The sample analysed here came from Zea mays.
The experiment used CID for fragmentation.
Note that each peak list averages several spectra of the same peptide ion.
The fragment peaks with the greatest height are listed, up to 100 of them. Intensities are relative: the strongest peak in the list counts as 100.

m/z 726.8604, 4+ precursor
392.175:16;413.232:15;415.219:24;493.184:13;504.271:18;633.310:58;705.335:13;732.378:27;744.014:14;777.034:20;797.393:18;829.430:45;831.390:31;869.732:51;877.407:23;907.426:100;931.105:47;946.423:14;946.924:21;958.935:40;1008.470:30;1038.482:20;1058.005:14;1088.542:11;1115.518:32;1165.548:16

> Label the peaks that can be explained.
504.271 y4
633.310 y5 +E
732.378 y6 +V
829.430 y7 +P
415.219 y7(2+)
1088.542 y10 +AST
797.393 y14(2+)
877.407 y15(2+) +C[Carbamidomethyl]
958.935 y16(2+) +Y
1008.470 y17(2+) +V
1058.005 y18(2+) +V
1115.518 y19(2+) +D
744.014 y19(3+)
777.034 y20(3+) +V
831.390 y21(3+) +Y
869.732 y22(3+) +D
907.426 y23(3+) +L
931.105 y24(3+) +A
413.232 b4
1038.482 b18(2+)
392.175 int LDY
493.184 int DYVD

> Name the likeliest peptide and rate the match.
LALDYVDVVYC[Carbamidomethyl]HRPDASTPVEETVR
Confidence in the match: 99%